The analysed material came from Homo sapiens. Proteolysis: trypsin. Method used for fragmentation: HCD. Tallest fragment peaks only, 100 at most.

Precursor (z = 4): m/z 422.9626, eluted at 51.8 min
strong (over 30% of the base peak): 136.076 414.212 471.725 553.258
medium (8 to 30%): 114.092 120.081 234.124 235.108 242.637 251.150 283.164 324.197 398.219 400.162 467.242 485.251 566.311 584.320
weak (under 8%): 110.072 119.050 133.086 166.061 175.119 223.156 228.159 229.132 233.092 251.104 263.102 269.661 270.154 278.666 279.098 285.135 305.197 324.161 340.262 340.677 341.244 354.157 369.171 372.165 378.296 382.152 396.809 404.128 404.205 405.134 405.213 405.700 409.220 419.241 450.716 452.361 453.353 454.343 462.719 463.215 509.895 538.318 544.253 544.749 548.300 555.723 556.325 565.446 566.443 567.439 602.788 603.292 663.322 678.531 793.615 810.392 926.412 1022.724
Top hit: LHFSVYDFDRFSR
Certainty: confident
Precursor error: +6.3 ppm
Share of listed intensity explained: 79%
Measured neutral mass: 1687.821 Da
Identified fragments: imm. H = 110.07, imm. F = 120.08, imm. Y = 136.08, y1 = 175.12, a2 = 223.16, b4-H2O(2+) = 234.12, int FS = 235.11, int YD-CO = 251.10, b2 = 251.15, int DF = 263.10, int YD = 279.10, y4(2+) = 283.16, int HF = 285.14, y5(2+) = 340.68, int HFS-H2O = 354.16, y8(3+) = 369.17, int HFS = 372.17, b3 = 398.22, y6-NH3(2+) = 405.70, y3 = 409.22, y6(2+) = 414.21, y7-H2O(2+) = 462.72, y7-NH3(2+) = 463.22, b4-H2O = 467.24, y7(2+) = 471.73, b4 = 485.25, y8-H2O(2+) = 544.25, y8-NH3(2+) = 544.75, y4-NH3 = 548.30, y8(2+) = 553.26, a5 = 556.33, b5-H2O = 566.31, b5 = 584.32, y9(2+) = 602.79, y9(2+) iso1 = 603.29, y5-NH3 = 663.32, y6-NH3 = 810.39